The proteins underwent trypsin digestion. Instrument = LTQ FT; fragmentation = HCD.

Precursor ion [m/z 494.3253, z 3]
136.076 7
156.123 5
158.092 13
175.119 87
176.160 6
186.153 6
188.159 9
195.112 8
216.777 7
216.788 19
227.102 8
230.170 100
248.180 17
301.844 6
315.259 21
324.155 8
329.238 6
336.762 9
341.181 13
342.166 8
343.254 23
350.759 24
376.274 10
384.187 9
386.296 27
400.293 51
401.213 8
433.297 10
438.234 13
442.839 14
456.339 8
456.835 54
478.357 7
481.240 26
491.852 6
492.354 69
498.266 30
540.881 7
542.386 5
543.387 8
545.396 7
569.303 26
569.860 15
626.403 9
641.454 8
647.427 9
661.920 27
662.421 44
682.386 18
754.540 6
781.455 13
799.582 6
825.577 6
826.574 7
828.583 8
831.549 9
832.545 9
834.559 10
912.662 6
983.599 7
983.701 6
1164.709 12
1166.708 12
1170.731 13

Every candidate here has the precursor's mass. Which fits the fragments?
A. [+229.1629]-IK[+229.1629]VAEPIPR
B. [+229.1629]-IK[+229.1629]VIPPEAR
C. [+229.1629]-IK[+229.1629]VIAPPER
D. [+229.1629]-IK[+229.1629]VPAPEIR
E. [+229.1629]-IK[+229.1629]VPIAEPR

Choice C, [+229.1629]-IK[+229.1629]VIAPPER.

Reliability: 0.99
Assigned peaks: [(158.092, "y1-NH3"), (175.119, "y1"), (195.112, "internal PP"), (227.102, "internal PE"), (230.170, "cleaved tag"), (315.259, "a1"), (324.155, "internal PPE"), (343.254, "b1"), (350.759, "b2++"), (384.187, "y3-NH3"), (400.293, "b3++"), (401.213, "y3"), (456.835, "b4++"), (481.240, "y4-NH3"), (492.354, "b5++"), (498.266, "y4"), (540.881, "b6++"), (569.303, "y5"), (569.860, "y8++"), (641.454, "internal K[+229.1629]VIA"), (682.386, "y6"), (781.455, "y7"), (799.582, "b3"), (912.662, "b4"), (983.701, "b5")]